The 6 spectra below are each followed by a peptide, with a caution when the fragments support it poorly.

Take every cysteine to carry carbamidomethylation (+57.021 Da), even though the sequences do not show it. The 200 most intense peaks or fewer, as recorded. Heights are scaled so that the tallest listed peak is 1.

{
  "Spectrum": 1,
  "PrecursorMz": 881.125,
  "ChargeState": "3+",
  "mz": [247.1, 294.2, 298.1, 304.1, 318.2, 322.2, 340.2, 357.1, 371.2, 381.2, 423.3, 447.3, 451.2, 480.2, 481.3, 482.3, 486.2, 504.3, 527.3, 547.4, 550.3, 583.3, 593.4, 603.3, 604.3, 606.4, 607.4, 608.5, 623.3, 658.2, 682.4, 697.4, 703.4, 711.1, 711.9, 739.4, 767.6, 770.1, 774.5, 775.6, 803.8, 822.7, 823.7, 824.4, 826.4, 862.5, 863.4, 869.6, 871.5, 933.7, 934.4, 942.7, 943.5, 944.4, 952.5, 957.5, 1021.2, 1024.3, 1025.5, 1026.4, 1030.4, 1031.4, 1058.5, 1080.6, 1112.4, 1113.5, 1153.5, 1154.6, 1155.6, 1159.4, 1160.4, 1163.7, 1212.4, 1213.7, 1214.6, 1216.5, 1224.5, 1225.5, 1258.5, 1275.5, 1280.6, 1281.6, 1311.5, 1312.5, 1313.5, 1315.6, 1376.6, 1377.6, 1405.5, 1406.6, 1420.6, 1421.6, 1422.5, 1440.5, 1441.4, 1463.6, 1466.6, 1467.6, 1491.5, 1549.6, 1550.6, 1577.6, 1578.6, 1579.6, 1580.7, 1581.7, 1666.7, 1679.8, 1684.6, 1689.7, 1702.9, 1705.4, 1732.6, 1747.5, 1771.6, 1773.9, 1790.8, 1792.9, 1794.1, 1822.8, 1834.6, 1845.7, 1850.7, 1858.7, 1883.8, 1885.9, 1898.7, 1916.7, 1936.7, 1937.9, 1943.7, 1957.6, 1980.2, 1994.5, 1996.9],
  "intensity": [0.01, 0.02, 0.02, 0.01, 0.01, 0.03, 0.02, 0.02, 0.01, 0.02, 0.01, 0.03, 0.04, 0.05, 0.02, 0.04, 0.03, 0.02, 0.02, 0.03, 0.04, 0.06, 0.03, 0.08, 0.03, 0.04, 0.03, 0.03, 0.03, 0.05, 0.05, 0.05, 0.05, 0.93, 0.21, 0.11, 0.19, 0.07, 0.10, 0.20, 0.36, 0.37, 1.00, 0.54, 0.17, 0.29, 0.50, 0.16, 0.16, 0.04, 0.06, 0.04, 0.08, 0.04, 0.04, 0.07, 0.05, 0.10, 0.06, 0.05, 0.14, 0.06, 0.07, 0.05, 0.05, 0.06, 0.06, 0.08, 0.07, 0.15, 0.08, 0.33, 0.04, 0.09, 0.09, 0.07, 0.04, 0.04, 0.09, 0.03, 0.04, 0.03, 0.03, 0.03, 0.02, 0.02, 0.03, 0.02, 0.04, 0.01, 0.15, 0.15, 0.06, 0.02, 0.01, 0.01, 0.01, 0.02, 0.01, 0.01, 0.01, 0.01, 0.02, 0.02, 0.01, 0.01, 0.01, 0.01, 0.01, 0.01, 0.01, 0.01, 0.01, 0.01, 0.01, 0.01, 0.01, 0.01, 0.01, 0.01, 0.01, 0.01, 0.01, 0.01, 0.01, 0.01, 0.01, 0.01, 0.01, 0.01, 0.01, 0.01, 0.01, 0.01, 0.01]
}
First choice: LTTPTYGDLNHLVSATMSGVTTSLR(+6.02)
Assignment confidence: very high
Ions assigned:
  803.8 y23-18(3+)
  1163.7 y22(2+)
  826.4 y8
  1030.4 b20(2+)
  739.4 y7
  774.5 y15-18(2+)
  1213.7 b11 or y23(2+)
  1154.6 y22-18(2+)
  1216.5 y12
  957.5 y9
  583.3 y5
  1080.6 b21(2+)
  682.4 y6
  658.2 y13(2+)
  482.3 y4
  1315.6 y13

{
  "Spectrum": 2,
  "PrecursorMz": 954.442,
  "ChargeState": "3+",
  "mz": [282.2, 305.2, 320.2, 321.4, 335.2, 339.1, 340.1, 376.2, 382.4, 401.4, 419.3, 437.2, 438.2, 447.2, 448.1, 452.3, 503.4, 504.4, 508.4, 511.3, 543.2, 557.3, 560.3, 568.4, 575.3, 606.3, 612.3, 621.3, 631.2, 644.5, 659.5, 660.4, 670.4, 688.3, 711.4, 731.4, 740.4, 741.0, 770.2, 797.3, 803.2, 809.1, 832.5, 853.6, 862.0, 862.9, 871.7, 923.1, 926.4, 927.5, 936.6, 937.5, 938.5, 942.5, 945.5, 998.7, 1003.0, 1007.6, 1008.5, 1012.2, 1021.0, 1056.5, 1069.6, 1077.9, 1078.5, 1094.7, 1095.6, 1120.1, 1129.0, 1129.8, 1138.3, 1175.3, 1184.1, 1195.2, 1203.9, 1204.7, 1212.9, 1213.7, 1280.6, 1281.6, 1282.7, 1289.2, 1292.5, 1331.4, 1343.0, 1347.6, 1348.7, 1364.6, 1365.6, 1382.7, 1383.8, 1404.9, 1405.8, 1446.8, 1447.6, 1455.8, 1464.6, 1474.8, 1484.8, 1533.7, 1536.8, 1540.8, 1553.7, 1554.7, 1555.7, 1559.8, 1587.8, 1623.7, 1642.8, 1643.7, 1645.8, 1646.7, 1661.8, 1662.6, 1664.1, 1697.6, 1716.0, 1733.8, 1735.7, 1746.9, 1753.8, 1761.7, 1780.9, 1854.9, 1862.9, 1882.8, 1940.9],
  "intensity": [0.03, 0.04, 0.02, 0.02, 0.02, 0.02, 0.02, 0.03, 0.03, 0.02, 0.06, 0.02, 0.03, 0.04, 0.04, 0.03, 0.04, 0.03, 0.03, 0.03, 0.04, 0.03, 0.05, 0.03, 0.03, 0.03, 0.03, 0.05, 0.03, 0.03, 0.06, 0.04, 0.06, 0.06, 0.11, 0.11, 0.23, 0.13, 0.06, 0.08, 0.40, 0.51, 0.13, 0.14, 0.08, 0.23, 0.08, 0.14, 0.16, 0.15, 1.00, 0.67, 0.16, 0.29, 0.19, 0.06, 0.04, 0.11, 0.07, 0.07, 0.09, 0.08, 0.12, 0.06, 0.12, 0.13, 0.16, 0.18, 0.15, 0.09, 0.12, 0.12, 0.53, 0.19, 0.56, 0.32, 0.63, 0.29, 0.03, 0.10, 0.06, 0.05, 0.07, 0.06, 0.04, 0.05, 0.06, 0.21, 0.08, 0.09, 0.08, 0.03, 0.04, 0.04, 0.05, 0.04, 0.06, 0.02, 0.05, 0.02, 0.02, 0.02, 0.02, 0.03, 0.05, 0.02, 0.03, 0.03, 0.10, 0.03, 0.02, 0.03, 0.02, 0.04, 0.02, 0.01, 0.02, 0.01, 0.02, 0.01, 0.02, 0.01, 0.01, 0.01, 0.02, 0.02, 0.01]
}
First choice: unknown

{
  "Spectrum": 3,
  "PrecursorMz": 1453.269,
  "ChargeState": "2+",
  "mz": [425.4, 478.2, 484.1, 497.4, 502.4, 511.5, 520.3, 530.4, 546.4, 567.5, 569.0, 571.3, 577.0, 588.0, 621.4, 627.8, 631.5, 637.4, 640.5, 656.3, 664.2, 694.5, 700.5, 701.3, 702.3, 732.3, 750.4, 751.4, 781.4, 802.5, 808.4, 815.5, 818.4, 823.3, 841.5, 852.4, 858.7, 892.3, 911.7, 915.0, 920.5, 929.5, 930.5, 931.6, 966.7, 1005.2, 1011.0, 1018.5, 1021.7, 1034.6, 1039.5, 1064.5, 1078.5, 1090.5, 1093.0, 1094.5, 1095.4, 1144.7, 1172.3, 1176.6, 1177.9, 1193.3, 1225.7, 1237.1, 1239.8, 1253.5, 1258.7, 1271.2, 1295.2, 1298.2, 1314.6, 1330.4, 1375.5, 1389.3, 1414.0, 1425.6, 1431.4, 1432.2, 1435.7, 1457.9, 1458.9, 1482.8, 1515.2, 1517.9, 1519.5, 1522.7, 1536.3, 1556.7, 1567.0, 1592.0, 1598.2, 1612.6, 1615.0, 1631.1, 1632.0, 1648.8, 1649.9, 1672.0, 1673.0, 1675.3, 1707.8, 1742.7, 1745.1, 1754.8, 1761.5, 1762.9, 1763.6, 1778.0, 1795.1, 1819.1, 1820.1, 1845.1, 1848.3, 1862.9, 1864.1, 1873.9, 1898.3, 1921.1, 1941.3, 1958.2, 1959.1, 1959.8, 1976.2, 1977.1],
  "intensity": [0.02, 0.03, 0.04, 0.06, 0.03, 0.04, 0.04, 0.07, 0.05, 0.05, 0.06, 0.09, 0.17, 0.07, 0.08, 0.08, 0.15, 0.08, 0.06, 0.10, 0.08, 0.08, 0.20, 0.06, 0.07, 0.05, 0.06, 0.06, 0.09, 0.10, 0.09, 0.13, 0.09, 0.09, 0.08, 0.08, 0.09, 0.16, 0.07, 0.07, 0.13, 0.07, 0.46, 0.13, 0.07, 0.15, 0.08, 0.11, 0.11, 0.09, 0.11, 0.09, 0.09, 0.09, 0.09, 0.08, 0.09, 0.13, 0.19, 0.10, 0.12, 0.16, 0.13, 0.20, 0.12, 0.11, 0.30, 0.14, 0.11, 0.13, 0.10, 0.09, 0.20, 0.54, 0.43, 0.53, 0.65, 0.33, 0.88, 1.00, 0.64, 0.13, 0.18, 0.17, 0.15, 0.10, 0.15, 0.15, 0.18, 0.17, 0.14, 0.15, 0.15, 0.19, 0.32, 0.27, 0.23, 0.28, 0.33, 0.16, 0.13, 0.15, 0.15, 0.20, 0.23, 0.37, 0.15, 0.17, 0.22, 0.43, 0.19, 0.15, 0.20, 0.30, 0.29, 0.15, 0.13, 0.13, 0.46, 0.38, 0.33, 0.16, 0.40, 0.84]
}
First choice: NVLIFDLGGGTFDVSILTIDDGIFEVK(+8.01)
Assignment confidence: high
Ions assigned:
  1457.9 y13
  1977.1 y18
  1458.9 y13+i
  930.5 y8
  1819.1 y16
  1976.2 b19
  1958.2 b19-18
  1959.1 b19-18+i
  1673.0 y15+i
  1862.9 b18
  1672.0 y15
  1648.8 b16
  1649.9 b16+i
  700.5 y6
  1820.1 y16+i
  1517.9 b15-18
  1845.1 b18-18
  1144.7 y10
  931.6 y8+i
  815.5 y7 or b7
  929.5 b9
  911.7 b9-18
  702.3 b6
  530.4 y4
  701.3 y6+i

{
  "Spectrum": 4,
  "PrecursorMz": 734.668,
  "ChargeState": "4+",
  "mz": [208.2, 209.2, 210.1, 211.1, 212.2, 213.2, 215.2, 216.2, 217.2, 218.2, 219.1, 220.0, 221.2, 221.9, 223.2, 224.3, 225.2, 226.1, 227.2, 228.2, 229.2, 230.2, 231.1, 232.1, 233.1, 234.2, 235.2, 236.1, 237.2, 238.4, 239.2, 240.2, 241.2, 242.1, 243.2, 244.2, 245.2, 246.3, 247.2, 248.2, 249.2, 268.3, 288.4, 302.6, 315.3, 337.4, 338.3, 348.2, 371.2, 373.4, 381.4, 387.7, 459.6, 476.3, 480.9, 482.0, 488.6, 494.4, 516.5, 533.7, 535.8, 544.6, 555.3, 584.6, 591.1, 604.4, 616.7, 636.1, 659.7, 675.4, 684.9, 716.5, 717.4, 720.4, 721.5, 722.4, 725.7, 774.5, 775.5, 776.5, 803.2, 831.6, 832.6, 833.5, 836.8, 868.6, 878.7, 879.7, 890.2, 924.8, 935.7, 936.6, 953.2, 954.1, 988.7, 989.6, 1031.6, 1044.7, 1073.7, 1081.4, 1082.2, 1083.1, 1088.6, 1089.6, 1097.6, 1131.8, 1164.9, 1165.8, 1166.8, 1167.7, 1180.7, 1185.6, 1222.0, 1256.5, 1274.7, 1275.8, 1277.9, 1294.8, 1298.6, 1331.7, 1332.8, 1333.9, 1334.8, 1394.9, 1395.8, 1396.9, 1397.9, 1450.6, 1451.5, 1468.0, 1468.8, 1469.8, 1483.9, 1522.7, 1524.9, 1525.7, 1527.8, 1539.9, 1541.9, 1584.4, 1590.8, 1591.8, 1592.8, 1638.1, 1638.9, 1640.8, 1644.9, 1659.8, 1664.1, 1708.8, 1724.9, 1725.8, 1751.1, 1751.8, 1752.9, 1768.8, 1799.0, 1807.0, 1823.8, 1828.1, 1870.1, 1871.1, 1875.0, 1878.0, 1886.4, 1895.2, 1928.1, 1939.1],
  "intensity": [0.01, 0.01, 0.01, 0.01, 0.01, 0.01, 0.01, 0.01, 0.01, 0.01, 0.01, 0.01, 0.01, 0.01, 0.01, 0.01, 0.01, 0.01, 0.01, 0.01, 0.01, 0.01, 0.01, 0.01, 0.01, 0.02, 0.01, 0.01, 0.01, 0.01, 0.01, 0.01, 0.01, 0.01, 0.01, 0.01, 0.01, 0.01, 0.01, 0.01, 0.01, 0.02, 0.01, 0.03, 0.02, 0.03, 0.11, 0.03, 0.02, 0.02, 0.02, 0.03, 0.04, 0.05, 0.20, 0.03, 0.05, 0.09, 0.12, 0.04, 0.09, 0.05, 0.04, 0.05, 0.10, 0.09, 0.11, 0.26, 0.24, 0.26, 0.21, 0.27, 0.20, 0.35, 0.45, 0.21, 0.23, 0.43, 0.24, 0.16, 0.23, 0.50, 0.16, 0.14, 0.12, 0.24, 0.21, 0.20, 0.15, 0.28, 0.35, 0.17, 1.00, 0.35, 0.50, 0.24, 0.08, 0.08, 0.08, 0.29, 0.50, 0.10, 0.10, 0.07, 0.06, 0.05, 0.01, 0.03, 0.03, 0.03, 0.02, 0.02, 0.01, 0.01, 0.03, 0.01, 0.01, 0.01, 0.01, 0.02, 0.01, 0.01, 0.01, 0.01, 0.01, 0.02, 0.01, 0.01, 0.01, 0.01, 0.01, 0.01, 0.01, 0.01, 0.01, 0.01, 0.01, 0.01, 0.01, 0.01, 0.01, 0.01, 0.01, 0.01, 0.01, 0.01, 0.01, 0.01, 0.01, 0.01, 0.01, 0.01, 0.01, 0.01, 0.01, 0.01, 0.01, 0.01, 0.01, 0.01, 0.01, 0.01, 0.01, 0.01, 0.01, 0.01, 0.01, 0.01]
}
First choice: R(+10.01)IPVQAVWAGWGHASENPK(+8.01)LPELLLK(+8.01)
Assignment confidence: very high
Ions assigned:
  953.2 y17(2+)
  831.6 y15(2+)
  988.7 y18(2+)
  721.5 y19(3+)
  774.5 b7
  720.4 y6
  935.7 b17(2+)
  1081.4 y19(2+)
  924.8 y16(2+)
  675.4 b6
  636.1 y17(3+)
  659.7 y18(3+)
  775.5 b7+i
  803.2 y14(2+)
  878.7 b16(2+)
  480.9 b8(2+)
  890.2 b24(3+)
  516.5 b9(2+)
  338.3 b6(2+)
  616.7 y16(3+)
  1088.6 b10
  591.1 y10(2+)
  604.4 b5
  494.4 y4
  535.8 y14(3+) or b10-18(2+)
  1031.6 b9
  1089.6 b10+i
  476.3 b4
  387.7 b7(2+)
  302.6 b5(2+)
  1274.7 b11
  268.3 y2
  1331.7 b12
  1396.9 y12
  1180.7 y10
  1275.8 b11+i
  1332.8 b12+i
  1397.9 y12+i

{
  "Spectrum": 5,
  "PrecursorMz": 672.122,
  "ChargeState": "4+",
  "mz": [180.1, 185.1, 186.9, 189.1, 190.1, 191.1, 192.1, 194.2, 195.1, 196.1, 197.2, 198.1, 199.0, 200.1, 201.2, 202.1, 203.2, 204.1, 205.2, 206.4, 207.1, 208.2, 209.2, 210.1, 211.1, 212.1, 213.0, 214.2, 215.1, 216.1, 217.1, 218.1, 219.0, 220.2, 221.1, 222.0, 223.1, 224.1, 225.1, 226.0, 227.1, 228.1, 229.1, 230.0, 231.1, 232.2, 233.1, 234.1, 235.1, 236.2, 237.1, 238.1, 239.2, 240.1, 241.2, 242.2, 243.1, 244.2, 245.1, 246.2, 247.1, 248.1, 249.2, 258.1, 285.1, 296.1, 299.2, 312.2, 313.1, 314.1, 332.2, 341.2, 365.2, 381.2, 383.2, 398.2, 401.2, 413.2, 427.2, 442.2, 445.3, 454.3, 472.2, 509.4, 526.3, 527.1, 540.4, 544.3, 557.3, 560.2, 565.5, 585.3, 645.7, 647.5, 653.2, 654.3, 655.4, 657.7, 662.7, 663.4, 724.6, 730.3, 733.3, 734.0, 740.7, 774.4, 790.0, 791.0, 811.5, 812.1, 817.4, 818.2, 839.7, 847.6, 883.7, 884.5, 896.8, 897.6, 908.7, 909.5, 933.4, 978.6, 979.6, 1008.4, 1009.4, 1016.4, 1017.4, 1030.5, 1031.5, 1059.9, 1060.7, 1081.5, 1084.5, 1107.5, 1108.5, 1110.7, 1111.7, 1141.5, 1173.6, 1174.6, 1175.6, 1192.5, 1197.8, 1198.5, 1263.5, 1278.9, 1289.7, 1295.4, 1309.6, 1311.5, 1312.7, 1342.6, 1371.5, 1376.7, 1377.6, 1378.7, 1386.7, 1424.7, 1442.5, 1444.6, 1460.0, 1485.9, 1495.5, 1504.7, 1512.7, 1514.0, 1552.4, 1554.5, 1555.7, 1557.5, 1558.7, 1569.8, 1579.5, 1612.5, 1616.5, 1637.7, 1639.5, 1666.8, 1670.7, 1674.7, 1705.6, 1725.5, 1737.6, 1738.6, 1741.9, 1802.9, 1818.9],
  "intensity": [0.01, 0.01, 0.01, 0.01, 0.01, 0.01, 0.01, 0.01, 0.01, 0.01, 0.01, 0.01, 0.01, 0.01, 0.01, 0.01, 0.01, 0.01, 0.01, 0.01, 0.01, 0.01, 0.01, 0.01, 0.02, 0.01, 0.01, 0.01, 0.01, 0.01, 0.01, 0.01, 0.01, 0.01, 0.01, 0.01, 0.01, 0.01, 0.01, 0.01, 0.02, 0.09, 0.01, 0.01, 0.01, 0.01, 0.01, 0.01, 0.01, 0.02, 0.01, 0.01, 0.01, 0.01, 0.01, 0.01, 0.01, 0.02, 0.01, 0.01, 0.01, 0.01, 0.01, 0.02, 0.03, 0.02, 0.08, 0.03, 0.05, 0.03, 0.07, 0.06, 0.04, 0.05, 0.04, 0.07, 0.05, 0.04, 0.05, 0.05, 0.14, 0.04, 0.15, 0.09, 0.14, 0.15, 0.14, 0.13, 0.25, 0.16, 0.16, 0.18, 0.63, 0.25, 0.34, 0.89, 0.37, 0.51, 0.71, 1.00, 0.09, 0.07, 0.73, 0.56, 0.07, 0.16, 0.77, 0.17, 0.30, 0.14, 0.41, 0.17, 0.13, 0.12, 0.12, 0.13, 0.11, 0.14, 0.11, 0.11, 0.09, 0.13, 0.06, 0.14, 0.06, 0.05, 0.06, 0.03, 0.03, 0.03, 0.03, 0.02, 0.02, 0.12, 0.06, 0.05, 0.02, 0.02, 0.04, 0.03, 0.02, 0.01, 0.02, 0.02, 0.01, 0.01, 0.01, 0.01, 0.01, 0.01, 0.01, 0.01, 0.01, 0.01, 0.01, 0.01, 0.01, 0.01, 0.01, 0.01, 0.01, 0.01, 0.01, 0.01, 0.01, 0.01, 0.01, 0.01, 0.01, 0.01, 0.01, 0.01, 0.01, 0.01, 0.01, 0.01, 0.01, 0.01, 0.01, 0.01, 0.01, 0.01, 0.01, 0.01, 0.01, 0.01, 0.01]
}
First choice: VK(+8.01)ETTYYDVLGVK(+8.01)PNATQEELK(+8.01)K(+8.01)
Assignment confidence: very high
Ions assigned:
  790.0 y14(2+)
  733.3 y13(2+)
  662.7 y5
  817.4 y21(3+)
  811.5 y21-18(3+)
  560.2 y15(3+)
  774.4 y20(3+)
  527.1 y14(3+)
  1008.4 b8
  839.7 y15(2+)
  978.6 y17(2+)
  1107.5 b9
  896.8 y16(2+)
  724.6 y13-18(2+)
  730.3 b6
  1009.4 b8+i
  1108.5 b9+i
  1110.7 y19(2+)
  1173.6 y10
  365.2 b3
  1059.9 y18(2+)
  1174.6 y10+i
  236.2 b2

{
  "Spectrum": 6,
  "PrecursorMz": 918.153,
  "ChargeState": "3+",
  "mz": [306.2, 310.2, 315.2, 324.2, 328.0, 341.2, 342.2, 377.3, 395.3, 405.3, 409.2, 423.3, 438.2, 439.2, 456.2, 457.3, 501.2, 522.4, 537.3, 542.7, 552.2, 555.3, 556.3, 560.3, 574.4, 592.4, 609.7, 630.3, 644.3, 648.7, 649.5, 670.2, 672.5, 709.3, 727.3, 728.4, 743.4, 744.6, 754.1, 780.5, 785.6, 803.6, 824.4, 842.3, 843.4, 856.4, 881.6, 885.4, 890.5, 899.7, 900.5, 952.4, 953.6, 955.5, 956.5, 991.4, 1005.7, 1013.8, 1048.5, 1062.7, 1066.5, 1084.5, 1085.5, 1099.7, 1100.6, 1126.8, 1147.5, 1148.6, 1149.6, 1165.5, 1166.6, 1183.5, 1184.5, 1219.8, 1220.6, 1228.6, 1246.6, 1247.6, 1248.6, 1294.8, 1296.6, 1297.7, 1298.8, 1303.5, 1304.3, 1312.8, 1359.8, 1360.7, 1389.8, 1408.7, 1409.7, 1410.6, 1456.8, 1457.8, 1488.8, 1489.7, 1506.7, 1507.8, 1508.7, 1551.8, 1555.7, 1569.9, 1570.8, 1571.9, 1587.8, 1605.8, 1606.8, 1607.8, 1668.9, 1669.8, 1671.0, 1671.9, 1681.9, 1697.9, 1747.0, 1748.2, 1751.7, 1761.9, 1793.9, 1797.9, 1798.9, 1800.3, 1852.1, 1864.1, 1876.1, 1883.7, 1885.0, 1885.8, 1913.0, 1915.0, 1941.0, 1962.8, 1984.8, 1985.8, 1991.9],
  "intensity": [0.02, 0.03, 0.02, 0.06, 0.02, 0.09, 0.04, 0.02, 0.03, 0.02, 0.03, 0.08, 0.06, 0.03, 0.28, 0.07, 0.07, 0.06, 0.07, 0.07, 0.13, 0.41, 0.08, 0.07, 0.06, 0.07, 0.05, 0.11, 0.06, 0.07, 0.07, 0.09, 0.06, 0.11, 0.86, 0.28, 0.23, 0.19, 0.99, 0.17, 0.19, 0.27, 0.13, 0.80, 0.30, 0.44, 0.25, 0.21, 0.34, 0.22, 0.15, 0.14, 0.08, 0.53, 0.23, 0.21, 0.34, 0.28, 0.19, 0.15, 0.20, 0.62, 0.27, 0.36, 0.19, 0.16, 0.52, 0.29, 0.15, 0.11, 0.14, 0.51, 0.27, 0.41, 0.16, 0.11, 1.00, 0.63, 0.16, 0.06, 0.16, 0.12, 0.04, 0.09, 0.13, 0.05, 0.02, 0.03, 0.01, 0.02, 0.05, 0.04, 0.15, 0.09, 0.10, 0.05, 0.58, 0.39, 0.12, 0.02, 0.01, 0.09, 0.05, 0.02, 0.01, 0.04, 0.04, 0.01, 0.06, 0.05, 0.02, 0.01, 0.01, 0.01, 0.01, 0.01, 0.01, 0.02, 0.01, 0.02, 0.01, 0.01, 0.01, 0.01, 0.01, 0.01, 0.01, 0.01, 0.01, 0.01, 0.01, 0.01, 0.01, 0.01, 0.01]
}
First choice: DRNWLLREFPEILPVDQ(+0.98)KPEEK
Assignment confidence: very low
Competing matches: DRNWLLREFPEILPVDQKPEEK picked at isotope +1 [very low]
Either deamidation, or the instrument picked a heavier isotope.
Ions assigned (top candidate):
  842.3 b13(2+)
  955.5 y8-18
  1183.5 y10
  555.3 b4-17
  890.5 b14(2+)
  1184.5 y10+i
  881.6 b14-18(2+)
  956.5 y8-18+i
  1066.5 b8-17
  785.6 b12(2+)
  780.5 b6-18
  1296.6 y11
  1456.8 b11
  1166.6 y10-17
  1297.7 y11+i
  1165.5 y10-18 or b19-18(2+)
  630.3 y5
  1303.5 b21(2+)
  1569.9 b12
  1457.8 b11+i
  556.3 b4-17+i
  648.7 y11(2+)
  592.4 y10(2+)
  1294.8 b21-18(2+)
  1570.8 b12+i
  405.3 y3

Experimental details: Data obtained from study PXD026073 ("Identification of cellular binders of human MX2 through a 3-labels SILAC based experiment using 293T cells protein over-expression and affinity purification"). The sample was prepared from Homo sapiens. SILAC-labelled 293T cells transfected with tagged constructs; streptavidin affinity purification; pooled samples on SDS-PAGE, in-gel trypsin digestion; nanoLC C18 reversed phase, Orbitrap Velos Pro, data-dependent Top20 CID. Protease used: trypsin. The experiment used LTQ Orbitrap Velos as its mass spectrometer. Low-resolution MS/MS; allow 0.5 m/z on fragment masses.